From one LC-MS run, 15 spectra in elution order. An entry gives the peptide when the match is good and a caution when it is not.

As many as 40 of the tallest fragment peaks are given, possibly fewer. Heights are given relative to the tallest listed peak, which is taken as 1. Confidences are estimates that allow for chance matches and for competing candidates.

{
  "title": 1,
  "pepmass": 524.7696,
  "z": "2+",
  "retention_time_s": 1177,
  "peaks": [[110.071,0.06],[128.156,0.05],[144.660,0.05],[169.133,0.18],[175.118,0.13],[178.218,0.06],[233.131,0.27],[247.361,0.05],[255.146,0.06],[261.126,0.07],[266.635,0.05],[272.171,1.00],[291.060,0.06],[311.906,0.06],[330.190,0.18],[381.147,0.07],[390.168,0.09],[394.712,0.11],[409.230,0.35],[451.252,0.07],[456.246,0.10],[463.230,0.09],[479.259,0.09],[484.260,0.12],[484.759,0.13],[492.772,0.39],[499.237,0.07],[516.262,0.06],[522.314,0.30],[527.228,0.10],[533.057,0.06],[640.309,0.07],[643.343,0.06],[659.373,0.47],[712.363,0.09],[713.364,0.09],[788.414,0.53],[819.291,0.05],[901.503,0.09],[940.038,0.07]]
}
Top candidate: M[Oxidation]IEHLHPR [0.99]
Molecular formula: C45H73N15O12S; Matched intensity: 74%; Source protein: DUF4271 domain-containing protein (Fjoh_0555, A5FMI6)
Matched peaks: 110.071 imm. H; 175.118 y1; 233.131 a2; 255.146 y2-NH3; 261.126 b2; 272.171 y2; 330.190 y5²⁺; 390.168 b3; 394.712 y6²⁺; 409.230 y3; 451.252 y7²⁺; 463.230 b4-CH4SO; 492.772 prec-CH4SO²⁺; 516.262 prec-NH3²⁺; 522.314 y4; 527.228 b4; 640.309 b5; 659.373 y5; 788.414 y6; 901.503 y7

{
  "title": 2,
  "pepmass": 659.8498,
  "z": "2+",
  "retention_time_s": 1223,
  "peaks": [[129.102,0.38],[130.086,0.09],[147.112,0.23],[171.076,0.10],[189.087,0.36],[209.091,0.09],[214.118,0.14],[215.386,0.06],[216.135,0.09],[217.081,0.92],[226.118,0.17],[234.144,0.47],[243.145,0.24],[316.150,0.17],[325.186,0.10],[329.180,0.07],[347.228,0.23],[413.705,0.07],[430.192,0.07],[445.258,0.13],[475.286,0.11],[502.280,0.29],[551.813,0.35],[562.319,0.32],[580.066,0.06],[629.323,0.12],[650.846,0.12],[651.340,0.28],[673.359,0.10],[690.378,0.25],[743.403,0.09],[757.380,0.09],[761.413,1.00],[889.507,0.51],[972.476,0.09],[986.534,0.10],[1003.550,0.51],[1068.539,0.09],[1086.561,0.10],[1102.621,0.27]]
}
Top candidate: SEVNKAQSQLSK [0.99]
Molecular formula: C54H95N17O21; Matched intensity: 89%; Source protein: Efflux transporter, RND family, MFP subunit (Fjoh_2732, A5FGB0)
Matched peaks: 129.102 y1-H2O; 130.086 y1-NH3; 147.112 y1; 189.087 a2; 214.118 internal VN; 216.135 y2-H2O; 217.081 b2; 234.144 y2; 243.145 internal NK; 316.150 b3; 329.180 internal SQL; 347.228 y3; 413.705 b8-H2O²⁺; 430.192 b4; 445.258 y8²⁺; 475.286 y4; 502.280 y9²⁺; 551.813 y10²⁺; 562.319 y5; 629.323 b6; 650.846 prec-H2O²⁺; 651.340 prec-NH3²⁺; 690.378 y6; 743.403 y7-H2O; 757.380 b7; 761.413 y7; 889.507 y8; 972.476 b9; 1003.550 y9; 1102.621 y10

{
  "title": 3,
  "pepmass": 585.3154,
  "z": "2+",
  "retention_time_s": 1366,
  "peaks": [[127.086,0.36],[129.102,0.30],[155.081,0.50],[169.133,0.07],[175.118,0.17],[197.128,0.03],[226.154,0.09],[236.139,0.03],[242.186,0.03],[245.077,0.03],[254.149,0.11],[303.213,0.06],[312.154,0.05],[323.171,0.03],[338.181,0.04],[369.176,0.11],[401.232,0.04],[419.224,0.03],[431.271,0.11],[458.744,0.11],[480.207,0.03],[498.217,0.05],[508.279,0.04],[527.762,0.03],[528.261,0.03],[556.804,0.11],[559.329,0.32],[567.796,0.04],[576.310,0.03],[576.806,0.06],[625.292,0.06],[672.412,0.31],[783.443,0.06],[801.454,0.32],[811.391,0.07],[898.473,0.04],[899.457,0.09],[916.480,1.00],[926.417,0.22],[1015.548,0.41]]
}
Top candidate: GPVDEIQQKR [0.99]
Molecular formula: C49H84N16O17; Matched intensity: 84%; Source protein: TonB-dependent receptor, plug (Fjoh_0252, A5FND7)
Matched peaks: 127.086 a2; 155.081 b2; 169.133 internal PV-CO; 175.118 y1; 197.128 internal PV; 226.154 a3; 236.139 b3-H2O; 245.077 internal DE; 254.149 b3; 303.213 y2; 312.154 internal PVD; 369.176 b4; 401.232 y6²⁺; 431.271 y3; 458.744 y7²⁺; 480.207 b5-H2O; 498.217 b5; 508.279 y8²⁺; 556.804 y9²⁺; 559.329 y4; 576.310 prec-H2O²⁺; 576.806 prec-NH3²⁺; 672.412 y5; 783.443 y6-H2O; 801.454 y6; 898.473 y7-H2O; 899.457 y7-NH3; 916.480 y7; 1015.548 y8

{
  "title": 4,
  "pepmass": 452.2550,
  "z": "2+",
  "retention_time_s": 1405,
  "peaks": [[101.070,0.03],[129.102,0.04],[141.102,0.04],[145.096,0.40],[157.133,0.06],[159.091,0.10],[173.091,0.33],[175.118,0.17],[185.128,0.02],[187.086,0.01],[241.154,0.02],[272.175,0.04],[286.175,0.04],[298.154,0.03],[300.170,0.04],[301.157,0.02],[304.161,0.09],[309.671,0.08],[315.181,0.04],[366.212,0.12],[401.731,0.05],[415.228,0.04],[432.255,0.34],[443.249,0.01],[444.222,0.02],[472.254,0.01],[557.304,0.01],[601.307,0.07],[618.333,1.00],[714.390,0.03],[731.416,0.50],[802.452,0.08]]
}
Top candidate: TAIWKER [0.99]
Molecular formula: C41H66N12O11; Matched intensity: 95%; Source protein: RagB/SusD domain protein (Fjoh_3524, A5FE35)
Matched peaks: 145.096 a2; 157.133 internal AI-CO; 159.091 imm. W; 173.091 b2; 175.118 y1; 185.128 internal AI; 272.175 internal IW-CO; 286.175 b3; 300.170 internal IW; 301.157 y4-NH3²⁺; 304.161 y2; 309.671 y4²⁺; 315.181 internal WK; 366.212 y5²⁺; 401.731 y6²⁺; 415.228 y3-NH3; 432.255 y3; 443.249 prec-H2O²⁺; 444.222 internal WKE; 472.254 b4; 557.304 internal IWKE; 601.307 y4-NH3; 618.333 y4; 714.390 y5-NH3; 731.416 y5; 802.452 y6

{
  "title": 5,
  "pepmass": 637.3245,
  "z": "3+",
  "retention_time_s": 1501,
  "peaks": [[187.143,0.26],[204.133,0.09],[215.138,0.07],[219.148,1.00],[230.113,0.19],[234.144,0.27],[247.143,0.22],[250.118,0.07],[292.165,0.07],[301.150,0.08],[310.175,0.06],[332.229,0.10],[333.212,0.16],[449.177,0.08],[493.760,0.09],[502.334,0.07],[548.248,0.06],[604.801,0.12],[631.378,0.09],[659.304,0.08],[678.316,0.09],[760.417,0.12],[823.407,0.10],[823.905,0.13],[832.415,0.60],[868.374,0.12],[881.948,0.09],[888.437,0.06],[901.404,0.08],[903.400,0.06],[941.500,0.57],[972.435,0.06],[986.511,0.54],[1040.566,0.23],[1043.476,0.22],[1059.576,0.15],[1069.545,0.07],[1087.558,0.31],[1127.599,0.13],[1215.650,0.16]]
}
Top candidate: FVGNNYKTPEEEGLKGK [0.99]
Molecular formula: C85H132N22O28; Matched intensity: 55%; Source protein: TonB family protein (Fjoh_0490, A5FMP1)
Matched peaks: 204.133 y2; 219.148 a2; 247.143 b2; 292.165 internal YK; 332.229 y3; 449.177 internal GNNY; 493.760 y9²⁺; 502.334 y5; 631.378 y6; 760.417 y7; 823.407 b7; 823.905 y15-NH3²⁺; 832.415 y15²⁺; 881.948 y16²⁺; 986.511 y9; 1069.545 y10-H2O; 1087.558 y10; 1215.650 y11
Probably mixed in: TQAANQSFDYK, 2+, precursor 636.79. Ions: 230.113 b2; 301.150 b3; 310.175 y2; 659.304 y5; 901.404 y7; 972.435 y8; 1043.476 y9

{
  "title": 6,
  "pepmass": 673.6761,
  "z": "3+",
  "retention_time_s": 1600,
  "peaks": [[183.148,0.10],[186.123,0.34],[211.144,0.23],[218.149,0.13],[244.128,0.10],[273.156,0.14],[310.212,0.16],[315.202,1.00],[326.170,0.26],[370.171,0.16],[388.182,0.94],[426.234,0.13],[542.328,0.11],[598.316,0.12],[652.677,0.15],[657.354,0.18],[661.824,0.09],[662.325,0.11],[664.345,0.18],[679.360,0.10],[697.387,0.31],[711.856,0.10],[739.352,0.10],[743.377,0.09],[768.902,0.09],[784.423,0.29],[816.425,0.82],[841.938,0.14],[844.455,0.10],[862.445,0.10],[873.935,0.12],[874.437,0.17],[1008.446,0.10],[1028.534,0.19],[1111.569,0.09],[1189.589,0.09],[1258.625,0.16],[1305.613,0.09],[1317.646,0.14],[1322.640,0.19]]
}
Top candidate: SGKDPLVFM[Oxidation]NEKDVQPAK [0.99]
Molecular formula: C88H143N23O29S; Matched intensity: 84%; Source protein: Uncharacterized protein (Fjoh_1486, A5FJV6)
Matched peaks: 183.148 internal PL-CO; 186.123 internal GK; 211.144 internal PL; 218.149 y2; 244.128 internal KD; 273.156 b3; 310.212 internal PLV; 315.202 y3; 326.170 internal DPL; 370.171 b4-H2O; 388.182 b4; 426.234 y4-NH3; 542.328 y5; 598.316 b6; 657.354 y6; 661.824 y11²⁺; 662.325 y11²⁺ M+1; 697.387 b7; 739.352 b13²⁺; 784.423 y14-CH4SO²⁺; 816.425 y14²⁺; 841.938 y15-CH4SO²⁺; 844.455 b8; 873.935 y15²⁺; 874.437 y15²⁺ M+1; 1028.534 y9; 1111.569 y10-CH4SO; 1305.613 y11-NH3; 1322.640 y11

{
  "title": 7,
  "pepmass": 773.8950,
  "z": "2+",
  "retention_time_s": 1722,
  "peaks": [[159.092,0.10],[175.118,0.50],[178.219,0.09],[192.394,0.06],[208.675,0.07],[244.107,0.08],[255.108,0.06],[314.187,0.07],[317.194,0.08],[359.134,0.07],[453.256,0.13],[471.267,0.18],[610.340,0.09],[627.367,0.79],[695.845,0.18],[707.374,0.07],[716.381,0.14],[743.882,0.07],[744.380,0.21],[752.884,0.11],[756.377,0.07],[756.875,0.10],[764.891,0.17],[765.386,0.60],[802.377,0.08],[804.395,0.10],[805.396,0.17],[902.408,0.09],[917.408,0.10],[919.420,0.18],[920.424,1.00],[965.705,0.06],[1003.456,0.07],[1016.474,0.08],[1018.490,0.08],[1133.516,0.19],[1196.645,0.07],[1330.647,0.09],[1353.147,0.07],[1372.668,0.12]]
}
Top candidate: DRAYWLDPAQRR [0.90]
Molecular formula: C68H103N23O19; Matched intensity: 61%; Source protein: GldJ (gldJ, A5FJM9)
Matched peaks: 159.092 imm. W; 175.118 y1; 255.108 b2-NH3; 453.256 internal PAQR; 610.340 y5-NH3; 627.367 y5; 707.374 y11-H2O²⁺; 716.381 y11²⁺; 764.891 prec-H2O²⁺; 765.386 prec-NH3²⁺; 805.396 b6; 902.408 b7-H2O; 920.424 b7; 1372.668 b11
Probably mixed in: ATGWDVDSQNGTAAR, 2+, precursor 774.85. Ions: 317.194 y3; 804.395 y8; 919.420 y9; 1018.490 y10; 1133.516 y11

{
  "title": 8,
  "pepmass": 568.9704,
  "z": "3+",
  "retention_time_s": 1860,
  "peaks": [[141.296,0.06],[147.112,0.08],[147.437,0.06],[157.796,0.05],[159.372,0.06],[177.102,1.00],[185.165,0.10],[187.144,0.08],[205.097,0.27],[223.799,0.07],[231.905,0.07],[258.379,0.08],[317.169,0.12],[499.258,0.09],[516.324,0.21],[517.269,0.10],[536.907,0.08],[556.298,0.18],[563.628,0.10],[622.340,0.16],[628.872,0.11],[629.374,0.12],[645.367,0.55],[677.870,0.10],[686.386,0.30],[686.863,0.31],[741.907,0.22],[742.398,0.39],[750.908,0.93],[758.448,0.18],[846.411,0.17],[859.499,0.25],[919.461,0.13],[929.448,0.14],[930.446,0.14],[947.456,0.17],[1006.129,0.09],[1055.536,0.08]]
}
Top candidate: GFEDRLQTIENVRK [0.99]
Molecular formula: C73H121N23O24; Matched intensity: 75%; Source protein: Biotin synthase (bioB, A5FLT1)
Matched peaks: 147.112 y1; 177.102 a2; 205.097 b2; 499.258 internal ENVR; 516.324 y4; 628.872 y10²⁺; 629.374 y10²⁺ M+1; 645.367 y5; 677.870 y11-NH3²⁺; 686.386 y11²⁺; 741.907 y12-H2O²⁺; 742.398 y12-NH3²⁺; 750.908 y12²⁺; 758.448 y6; 846.411 b7; 859.499 y7; 919.461 a8; 929.448 b8-H2O; 930.446 b8-H2O M+1; 947.456 b8

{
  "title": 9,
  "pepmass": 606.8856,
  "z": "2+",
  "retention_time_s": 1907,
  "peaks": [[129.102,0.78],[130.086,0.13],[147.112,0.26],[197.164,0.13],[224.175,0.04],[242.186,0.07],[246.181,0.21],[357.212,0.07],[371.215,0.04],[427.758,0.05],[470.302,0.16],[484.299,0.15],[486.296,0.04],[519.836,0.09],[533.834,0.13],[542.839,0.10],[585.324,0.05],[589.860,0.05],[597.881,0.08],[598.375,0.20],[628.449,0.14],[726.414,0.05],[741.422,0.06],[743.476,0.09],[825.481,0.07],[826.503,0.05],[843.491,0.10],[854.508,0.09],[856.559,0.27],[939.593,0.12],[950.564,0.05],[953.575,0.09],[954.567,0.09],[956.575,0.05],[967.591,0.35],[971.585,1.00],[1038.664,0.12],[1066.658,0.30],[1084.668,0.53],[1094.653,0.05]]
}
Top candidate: KIDLDRIIVK [0.99]
Molecular formula: C55H101N15O15; Matched intensity: 88%; Source protein: Outer membrane efflux protein (Fjoh_1266, A5FKH5)
Matched peaks: 129.102 y1-H2O; 130.086 y1-NH3; 147.112 y1; 224.175 b2-H2O; 242.186 b2; 246.181 y2; 357.212 b3; 371.215 b6²⁺; 427.758 b7²⁺; 484.299 b8²⁺; 486.296 y8²⁺; 533.834 b9²⁺; 542.839 y9²⁺; 585.324 b5; 597.881 prec-H2O²⁺; 598.375 prec-NH3²⁺; 628.449 y5; 741.422 b6; 743.476 y6; 854.508 b7; 856.559 y7; 939.593 a8; 950.564 b8-NH3; 953.575 y8-H2O; 954.567 y8-NH3; 967.591 b8; 971.585 y8; 1038.664 a9; 1066.658 b9; 1084.668 y9

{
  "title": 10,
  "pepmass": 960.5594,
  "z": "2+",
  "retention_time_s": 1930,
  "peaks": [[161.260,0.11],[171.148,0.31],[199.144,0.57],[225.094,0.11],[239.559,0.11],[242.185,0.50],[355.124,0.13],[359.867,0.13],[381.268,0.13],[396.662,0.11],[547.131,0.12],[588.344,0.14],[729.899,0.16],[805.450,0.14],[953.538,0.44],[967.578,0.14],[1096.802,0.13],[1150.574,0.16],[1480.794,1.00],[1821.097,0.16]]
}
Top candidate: VVLKPSELTPHTSSIIAK [0.60]
Matched peaks: 171.148 a2; 199.144 b2; 242.185 internal LK; 729.899 b14-H2O²⁺; 953.538 y9; 967.578 b9; 1480.794 y14

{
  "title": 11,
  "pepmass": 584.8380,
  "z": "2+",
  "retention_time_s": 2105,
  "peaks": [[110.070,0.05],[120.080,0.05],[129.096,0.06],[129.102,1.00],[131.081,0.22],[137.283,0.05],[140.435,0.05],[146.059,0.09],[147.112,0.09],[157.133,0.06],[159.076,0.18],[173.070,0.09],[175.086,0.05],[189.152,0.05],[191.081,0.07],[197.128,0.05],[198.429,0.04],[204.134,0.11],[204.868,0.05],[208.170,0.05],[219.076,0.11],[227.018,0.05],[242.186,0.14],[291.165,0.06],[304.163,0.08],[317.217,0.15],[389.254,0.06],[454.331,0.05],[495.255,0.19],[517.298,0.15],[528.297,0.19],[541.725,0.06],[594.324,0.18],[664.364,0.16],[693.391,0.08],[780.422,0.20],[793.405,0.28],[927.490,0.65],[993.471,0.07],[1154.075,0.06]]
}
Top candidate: IKFSVVGFGSK [0.99]
Molecular formula: C56H89N13O14; Matched intensity: 55%; Source protein: Flavodoxin/nitric oxide synthase (Fjoh_4069, A5FCJ8)
Matched peaks: 120.080 imm. F; 129.102 y1-H2O; 147.112 y1; 242.186 b2; 291.165 y3; 304.163 internal VGF; 389.254 b3; 495.255 y5; 528.297 y10²⁺; 594.324 y6; 693.391 y7; 780.422 y8; 927.490 y9

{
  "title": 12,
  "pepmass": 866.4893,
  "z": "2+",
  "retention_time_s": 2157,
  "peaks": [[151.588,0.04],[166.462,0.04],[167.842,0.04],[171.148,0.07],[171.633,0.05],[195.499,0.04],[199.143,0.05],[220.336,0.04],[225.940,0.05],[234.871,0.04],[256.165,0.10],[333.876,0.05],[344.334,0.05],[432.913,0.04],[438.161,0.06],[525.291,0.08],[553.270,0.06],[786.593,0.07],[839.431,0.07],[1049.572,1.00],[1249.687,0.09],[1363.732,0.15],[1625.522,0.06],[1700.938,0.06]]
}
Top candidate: VVGLNSLPIASKYNTR [0.90]
Molecular formula: C77H130N22O23; Matched intensity: 70%; Source protein: Vacuolar membrane protease (Fjoh_0871, A5FLL2)
Matched peaks: 171.148 a2; 199.143 b2; 256.165 b3; 525.291 y9²⁺; 553.270 y4; 839.431 y7; 1049.572 y9; 1249.687 y11; 1363.732 y12

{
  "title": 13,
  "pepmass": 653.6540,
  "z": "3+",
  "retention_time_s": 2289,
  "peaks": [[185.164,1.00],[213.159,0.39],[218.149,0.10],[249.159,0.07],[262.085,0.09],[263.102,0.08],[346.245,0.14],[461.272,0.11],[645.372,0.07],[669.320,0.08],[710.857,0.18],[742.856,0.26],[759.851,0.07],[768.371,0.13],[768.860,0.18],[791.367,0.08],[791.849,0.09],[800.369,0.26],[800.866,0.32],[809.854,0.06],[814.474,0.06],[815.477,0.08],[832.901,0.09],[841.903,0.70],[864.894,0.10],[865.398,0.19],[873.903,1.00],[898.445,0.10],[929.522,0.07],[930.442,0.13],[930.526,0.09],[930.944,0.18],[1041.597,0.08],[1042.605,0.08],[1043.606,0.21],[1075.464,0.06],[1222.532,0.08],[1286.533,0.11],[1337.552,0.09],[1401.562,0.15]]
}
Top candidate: VLFDFLREEM[Oxidation]SDDKAK [0.99]
Molecular formula: C86H135N21O29S; Matched intensity: 76%; Source protein: Ribonuclease, Rne/Rng family (Fjoh_1532, A5FJP9)
Matched peaks: 185.164 a2; 213.159 b2; 218.149 y2; 263.102 internal FD; 346.245 y3; 461.272 y4; 669.320 y11²⁺; 710.857 y12-CH4SO²⁺; 742.856 y12²⁺; 768.371 y13-CH4SO²⁺; 791.367 y13-H2O²⁺; 791.849 y13-NH3²⁺; 800.369 y13²⁺; 800.866 y13²⁺ M+1; 841.903 y14-CH4SO²⁺; 864.894 y14-H2O²⁺; 865.398 y14-H2O²⁺ M+1; 873.903 y14²⁺; 898.445 y15-CH4SO²⁺; 930.442 y15²⁺; 930.944 y15²⁺ M+1

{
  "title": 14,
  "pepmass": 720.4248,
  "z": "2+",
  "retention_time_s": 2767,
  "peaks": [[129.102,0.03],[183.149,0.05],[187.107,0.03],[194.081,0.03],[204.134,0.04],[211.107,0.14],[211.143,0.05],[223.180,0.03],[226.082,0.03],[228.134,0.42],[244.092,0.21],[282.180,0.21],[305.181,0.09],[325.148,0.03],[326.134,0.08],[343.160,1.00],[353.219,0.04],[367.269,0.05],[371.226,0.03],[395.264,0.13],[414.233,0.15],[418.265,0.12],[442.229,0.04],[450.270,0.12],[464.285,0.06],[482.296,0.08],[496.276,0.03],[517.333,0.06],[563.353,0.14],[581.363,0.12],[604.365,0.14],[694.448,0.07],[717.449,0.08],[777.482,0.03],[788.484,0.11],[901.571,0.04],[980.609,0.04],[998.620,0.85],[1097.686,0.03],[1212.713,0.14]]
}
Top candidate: VQDVPIAISVITGK [0.99]
Molecular formula: C65H114N16O20; Matched intensity: 88%; Source protein: TonB-dependent receptor (Fjoh_1887, A5FIQ6)
Matched peaks: 129.102 y1-H2O; 183.149 internal PI-CO; 187.107 y2-NH3; 204.134 y2; 211.107 b2-NH3; 211.143 internal PI; 228.134 b2; 244.092 internal QD; 282.180 internal PIA; 305.181 y3; 325.148 b3-H2O; 326.134 b3-NH3; 343.160 b3; 371.226 internal AISV; 395.264 internal PIAI; 414.233 a4; 418.265 y4; 442.229 b4; 482.296 internal PIAIS; 517.333 y5; 581.363 internal PIAISV; 604.365 y6; 717.449 y7; 788.484 y8; 901.571 y9; 980.609 y10-H2O; 998.620 y10; 1097.686 y11; 1212.713 y12

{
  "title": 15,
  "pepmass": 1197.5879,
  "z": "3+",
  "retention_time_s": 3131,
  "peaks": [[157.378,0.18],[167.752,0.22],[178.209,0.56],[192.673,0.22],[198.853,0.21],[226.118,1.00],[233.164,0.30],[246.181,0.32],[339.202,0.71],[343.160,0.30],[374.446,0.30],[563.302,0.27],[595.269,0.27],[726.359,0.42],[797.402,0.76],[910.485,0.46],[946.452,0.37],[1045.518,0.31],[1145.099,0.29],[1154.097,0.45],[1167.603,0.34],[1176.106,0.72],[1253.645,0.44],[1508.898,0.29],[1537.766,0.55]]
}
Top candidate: LFEENNKAVM[Oxidation]TSFPQLSTGDIDNIIAYTSEVK [0.90]
Molecular formula: C158H248N38O55S; Matched intensity: 47%; Source protein: Cytochrome c, class I (Fjoh_1634, A5FJF1)
Matched peaks: 233.164 a2; 246.181 y2; 339.202 internal PQL; 343.160 internal IDN; 563.302 y5; 726.359 y6; 797.402 y7; 910.485 y8; 946.452 b8; 1045.518 b9; 1537.766 y14

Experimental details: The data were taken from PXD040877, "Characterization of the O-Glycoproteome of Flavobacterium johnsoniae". Organism of origin: Flavobacterium johnsoniae UW101. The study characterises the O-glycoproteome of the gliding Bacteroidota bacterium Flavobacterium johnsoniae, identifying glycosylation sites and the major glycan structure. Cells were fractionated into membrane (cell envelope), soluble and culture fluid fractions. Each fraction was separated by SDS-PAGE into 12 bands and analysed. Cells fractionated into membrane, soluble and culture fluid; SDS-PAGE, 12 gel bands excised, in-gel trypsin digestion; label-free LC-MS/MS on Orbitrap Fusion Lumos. Sample conditions: strain: UW101; extract: SDS-PAGE gel bands, trypsin digest. Enzyme used for proteolysis: trypsin. The peptides were measured on Orbitrap Fusion Lumos.